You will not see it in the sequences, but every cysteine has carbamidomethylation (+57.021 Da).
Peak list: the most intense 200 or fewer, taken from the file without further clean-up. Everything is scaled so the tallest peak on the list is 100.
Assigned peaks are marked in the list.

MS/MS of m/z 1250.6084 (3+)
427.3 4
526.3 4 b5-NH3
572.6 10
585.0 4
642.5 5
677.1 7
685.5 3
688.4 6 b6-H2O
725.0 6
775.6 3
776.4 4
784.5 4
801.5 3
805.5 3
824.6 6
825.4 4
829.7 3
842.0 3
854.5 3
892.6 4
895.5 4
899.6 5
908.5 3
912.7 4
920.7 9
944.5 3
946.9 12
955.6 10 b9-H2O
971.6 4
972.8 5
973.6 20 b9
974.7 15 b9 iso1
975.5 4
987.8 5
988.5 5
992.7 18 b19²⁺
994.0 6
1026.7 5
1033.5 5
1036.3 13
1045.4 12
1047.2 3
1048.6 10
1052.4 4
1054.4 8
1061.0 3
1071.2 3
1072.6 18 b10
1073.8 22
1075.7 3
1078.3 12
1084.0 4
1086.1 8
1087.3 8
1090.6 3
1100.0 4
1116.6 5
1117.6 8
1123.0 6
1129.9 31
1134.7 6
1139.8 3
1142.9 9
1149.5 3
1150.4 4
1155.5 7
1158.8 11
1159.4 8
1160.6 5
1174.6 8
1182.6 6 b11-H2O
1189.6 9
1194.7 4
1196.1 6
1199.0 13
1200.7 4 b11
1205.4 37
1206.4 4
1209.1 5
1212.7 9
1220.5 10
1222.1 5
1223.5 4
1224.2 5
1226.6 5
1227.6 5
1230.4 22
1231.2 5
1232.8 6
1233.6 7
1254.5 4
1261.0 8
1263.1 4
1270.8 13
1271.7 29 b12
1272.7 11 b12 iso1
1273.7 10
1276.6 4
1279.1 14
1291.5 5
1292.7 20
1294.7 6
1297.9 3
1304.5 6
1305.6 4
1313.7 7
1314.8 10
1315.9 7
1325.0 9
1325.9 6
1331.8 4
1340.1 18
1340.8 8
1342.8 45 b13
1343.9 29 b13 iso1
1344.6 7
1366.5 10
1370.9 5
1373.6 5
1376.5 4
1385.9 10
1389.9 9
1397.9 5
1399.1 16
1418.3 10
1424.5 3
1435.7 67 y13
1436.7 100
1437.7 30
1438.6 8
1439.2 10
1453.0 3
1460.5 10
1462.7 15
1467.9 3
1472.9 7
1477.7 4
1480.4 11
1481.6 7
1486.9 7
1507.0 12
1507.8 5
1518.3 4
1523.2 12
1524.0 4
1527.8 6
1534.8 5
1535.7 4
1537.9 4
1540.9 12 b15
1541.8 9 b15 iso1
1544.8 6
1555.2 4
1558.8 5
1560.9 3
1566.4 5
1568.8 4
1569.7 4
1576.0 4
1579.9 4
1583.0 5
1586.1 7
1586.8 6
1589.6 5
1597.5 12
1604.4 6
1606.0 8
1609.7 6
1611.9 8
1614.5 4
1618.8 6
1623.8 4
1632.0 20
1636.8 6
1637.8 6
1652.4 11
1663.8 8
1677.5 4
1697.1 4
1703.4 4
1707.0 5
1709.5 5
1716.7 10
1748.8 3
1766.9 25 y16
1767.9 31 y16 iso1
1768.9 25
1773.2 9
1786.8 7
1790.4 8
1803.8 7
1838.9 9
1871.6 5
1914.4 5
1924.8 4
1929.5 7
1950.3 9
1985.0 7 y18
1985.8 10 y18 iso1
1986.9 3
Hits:
* TSPQEYPAVVQAAPTPQFAPYAPPTQYTAGMELDL, probability 90%
Molecular formula: C171H253N39O54S
Theoretical neutral mass: 3748.7971 Da
Precursor mass error: +1.7 ppm
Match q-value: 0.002
Order not shown by the fragments: T1-V9, P14-T15, P16-Q17, F18-A19, P20-A22, P23-L35

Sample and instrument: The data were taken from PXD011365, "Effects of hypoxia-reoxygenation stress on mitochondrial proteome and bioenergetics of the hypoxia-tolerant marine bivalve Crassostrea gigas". Origin (species): Magallana gigas. Sample conditions: material: gill mitochondria; extract: phosphoprotein-enriched mitochondrial proteins. The protein sample was treated with trypsin for digestion. Fragment m/z values are accurate only to about 0.5.